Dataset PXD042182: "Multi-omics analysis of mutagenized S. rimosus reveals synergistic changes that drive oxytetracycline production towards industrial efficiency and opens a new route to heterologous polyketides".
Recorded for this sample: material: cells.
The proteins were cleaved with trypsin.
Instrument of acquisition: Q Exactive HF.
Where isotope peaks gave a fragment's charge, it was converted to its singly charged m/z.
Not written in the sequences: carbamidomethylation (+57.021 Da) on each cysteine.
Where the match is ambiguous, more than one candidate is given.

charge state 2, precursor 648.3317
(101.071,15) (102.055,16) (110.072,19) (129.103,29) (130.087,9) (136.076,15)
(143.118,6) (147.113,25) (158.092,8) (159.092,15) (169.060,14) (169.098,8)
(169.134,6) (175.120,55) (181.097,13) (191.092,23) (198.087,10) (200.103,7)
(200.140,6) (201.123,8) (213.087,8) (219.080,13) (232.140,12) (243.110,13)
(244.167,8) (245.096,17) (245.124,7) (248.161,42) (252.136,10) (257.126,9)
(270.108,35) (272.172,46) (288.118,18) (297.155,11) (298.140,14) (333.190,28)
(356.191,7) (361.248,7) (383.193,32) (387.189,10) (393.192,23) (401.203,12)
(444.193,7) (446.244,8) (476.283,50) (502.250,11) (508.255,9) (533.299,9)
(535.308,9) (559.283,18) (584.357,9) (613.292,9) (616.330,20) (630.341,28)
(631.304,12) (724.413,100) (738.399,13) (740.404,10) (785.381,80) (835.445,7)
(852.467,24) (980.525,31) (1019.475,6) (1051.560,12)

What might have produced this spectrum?
M[Oxidation]PAQQPGAQVPR (99%)

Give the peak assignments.
101.071,immonium Q
158.092,y1-NH3
175.120,y1
181.097,b2-CH4SO
245.096,b2
252.136,b3-CH4SO
257.126,internal GAQ
272.172,y2
297.155,internal PAQ
356.191,internal GAQV
444.193,b4
508.255,b5-CH4SO
616.330,precursor-CH4SO^2+
724.413,y7
835.445,y8-NH3
852.467,y8
980.525,y9
1051.560,y10

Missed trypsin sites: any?
No, none.